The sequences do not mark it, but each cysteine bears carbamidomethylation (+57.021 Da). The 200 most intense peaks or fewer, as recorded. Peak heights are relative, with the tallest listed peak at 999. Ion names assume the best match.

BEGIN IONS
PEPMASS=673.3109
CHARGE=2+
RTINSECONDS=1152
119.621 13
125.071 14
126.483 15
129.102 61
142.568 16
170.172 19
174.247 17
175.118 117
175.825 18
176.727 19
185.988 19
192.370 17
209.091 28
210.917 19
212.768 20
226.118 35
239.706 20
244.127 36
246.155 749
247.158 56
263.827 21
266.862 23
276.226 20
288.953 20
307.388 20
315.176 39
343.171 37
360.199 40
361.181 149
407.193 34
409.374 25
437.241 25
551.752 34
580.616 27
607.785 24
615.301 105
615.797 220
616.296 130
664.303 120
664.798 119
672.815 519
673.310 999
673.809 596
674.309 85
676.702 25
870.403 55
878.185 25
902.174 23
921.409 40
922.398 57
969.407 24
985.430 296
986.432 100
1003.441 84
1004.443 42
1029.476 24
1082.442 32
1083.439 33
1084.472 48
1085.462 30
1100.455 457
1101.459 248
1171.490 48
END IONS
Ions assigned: 175.118 y1 +R | 246.155 y2 +A | 361.181 y3 +N(deam) | 551.752 y9 2+ | 615.797 y10 2+ +K | 244.127 b2 +DK | 407.193 b3 +Y | 870.403 b7 | 985.430 b8 +D | 1100.455 b9 +N(deam) | 1171.490 b10 +A | 343.171 y3-H2O | 921.409 y8-H2O | 922.398 y8-NH3 | 1084.472 y9-H2O | 1085.462 y9-NH3 | 226.118 b2-H2O | 1082.442 b9-H2O | 1083.439 b9-NH3 | 664.303 precursor-H2O 2+ | 673.310 precursor 2+ | 247.158 y2 isotope | 616.296 y10 2+ isotope | 673.809 precursor 2+ isotope | 674.309 precursor 2+ 2nd isotope | 986.432 b8 isotope | 1101.459 b9 isotope
Leading candidate: DKYSGYRDN(deam)AR
Posterior probability: 0.99
Modifications: deamidation on N9 | Mass error: +1.0 ppm | Matched intensity: 75% | Bond coverage: 7 of 10 | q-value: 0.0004 | Protein: TonB-dependent receptor (Fjoh_1260, A5FKG9) | Observed mass: 1344.607 Da | Stretches of unproven order: S4-R7

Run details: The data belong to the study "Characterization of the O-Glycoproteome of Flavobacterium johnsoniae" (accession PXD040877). The origin of the sample is Flavobacterium johnsoniae UW101. Sample conditions: strain: UW101; extract: SDS-PAGE gel bands, trypsin digest. Proteins were proteolysed with trypsin. MS/MS acquired on Orbitrap Fusion Lumos.